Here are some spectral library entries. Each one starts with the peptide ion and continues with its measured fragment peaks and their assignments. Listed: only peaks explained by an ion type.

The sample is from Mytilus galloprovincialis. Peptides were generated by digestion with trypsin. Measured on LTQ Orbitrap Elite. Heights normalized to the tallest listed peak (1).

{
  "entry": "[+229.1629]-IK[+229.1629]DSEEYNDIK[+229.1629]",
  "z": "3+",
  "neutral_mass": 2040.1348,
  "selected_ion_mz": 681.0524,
  "mz_array": [136.076,230.170,343.256,376.275,489.359,604.384,718.424,815.543,881.490,1010.533,1031.609,1160.645,1226.609,1552.768],
  "intensity_array": [0.12,1.00,0.10,0.58,0.58,0.16,0.20,0.13,0.19,0.08,0.09,0.09,0.17,0.12],
  "assignment": ["immonium Y","intact tag","b1","y1","y2","y3","y4","b3","y5","y6","b5","b6","y8","b9"]
}
Posterior probability: 99%

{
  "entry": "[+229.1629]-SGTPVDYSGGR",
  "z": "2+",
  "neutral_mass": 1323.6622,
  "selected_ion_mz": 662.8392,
  "mz_array": [136.076,158.092,175.119,230.170,272.135,289.162,289.208,312.155,317.202,359.167,374.224,376.193,447.277,457.260,475.271,539.257,637.256,643.398,654.285,671.394,786.420,833.378,850.407,1008.468,1324.669],
  "intensity_array": [0.20,0.15,0.17,0.33,0.11,0.07,0.08,0.20,0.11,0.09,0.09,0.08,0.22,0.07,0.46,1.00,0.07,0.10,0.13,0.16,0.75,0.11,0.40,0.18,0.20],
  "assignment": ["immonium Y","y1-NH3","y1","intact tag","y3-NH3","y3","a1","int(PVD)","b1","y4-NH3","b2","y4","a3","b3-H2O","b3","y5","y6-NH3","a5","y6","b5","b6","y8-NH3","y8","y10","precursor"]
}
Posterior probability: 99%

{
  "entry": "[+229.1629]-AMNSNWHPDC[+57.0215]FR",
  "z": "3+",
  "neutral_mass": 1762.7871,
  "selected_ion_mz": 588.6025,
  "mz_array": [110.071,120.081,175.119,230.170,373.119,432.248,482.217,546.291,597.246,615.311,633.322,694.295,719.367,747.365,831.358,905.447,933.448],
  "intensity_array": [0.72,0.09,0.18,0.33,0.09,0.13,0.26,0.19,0.14,0.10,0.23,1.00,0.28,0.52,0.10,0.28,0.09],
  "assignment": ["immonium H","immonium F","y1","intact tag","int(PDC[+57.0215])","b2","y3","b3","y4","b4-H2O","b4","y5","a5","b5","y6","a6","b6"]
}
Posterior probability: 99%